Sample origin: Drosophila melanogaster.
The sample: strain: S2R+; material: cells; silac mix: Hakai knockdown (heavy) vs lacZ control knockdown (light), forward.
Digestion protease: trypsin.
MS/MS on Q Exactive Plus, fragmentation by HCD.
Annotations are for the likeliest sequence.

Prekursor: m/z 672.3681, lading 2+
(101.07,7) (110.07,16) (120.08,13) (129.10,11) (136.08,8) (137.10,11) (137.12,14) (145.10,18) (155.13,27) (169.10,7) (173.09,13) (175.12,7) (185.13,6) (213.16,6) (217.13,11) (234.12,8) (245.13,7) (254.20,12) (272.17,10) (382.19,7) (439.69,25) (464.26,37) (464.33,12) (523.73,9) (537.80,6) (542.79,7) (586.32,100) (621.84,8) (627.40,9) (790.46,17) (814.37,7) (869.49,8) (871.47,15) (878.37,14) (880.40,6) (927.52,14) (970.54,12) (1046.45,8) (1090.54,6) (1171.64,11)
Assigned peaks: 155.13 (y1 +K(+8.01)), 254.20 (y2 +V), 464.33 (y4 +PL), 627.40 (y5 +Y), 790.46 (y6 +Y), 927.52 (y7 +H), 464.26 (y7²⁺), 537.80 (y8²⁺ +F), 1171.64 (y9 +P), 586.32 (y9²⁺), 621.84 (y10²⁺ +A), 173.09 (b2 +TA), 880.40 (b7), 1090.54 (b9 +PL), 137.12 (y1-H2O), 145.10 (a2), 169.10 (int AP), 213.16 (int LV), 217.13 (int PF-CO), 245.13 (int PF), 382.19 (int PFH), 110.07 (immonium H), 120.08 (immonium F), 136.08 (immonium Y)
Plausible peptides: {"TAPFHYYPLVK(+8.01)": 0.99}
Formula: C61[13C]6H94N12[15N]2O15
Theoretical neutral mass: 1342.7165 Da
Precursor error: +3.8 ppm
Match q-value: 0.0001
Species: Drosophila melanogaster